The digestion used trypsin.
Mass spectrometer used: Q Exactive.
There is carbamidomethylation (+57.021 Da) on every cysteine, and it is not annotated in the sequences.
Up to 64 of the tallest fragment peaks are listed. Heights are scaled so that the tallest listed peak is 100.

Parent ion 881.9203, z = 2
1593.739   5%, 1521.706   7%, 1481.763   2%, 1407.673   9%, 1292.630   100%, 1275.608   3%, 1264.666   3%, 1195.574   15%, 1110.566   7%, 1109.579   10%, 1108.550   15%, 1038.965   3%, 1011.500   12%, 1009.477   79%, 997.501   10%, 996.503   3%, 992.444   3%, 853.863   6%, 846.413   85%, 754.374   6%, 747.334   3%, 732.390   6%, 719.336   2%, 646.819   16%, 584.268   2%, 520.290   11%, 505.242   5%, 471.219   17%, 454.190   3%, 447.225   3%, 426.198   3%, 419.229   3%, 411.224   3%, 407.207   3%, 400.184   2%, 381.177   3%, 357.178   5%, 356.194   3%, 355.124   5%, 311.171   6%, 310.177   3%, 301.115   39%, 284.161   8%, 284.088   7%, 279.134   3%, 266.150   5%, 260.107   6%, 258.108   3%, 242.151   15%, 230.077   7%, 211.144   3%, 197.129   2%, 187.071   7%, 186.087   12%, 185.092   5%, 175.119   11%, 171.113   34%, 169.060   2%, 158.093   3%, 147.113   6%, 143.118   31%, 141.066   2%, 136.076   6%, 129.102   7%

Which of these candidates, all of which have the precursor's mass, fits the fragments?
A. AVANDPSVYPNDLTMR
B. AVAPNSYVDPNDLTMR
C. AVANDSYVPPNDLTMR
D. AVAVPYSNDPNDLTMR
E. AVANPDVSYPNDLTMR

A - AVANDPSVYPNDLTMR. Looking at matched b and y ions, we get 16 for A, 7 for B, 12 for C, 7 for D and 13 for E.

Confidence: 99%
What each peak is: 136.08 [imm. Y]; 143.12 [a2]; 158.09 [y1-NH3]; 171.11 [b2]; 175.12 [y1]; 185.09 [internal PS]; 186.09 [internal AN]; 230.08 [internal ND]; 242.15 [b3]; 266.15 [internal PSV-H2O]; 284.16 [internal PSV]; 301.12 [internal AND]; 356.19 [b4]; 400.18 [internal VAND]; 407.21 [y3]; 447.23 [internal PSVY]; 454.19 [b5-NH3]; 471.22 [b5]; 505.24 [y8++]; 520.29 [y4]; 646.82 [y11++]; 754.37 [b8]; 846.41 [y7]; 992.44 [y8-NH3]; 1009.48 [y8]; 1108.55 [y9]; 1195.57 [y10]; 1275.61 [y11-NH3]; 1292.63 [y11]; 1521.71 [y13]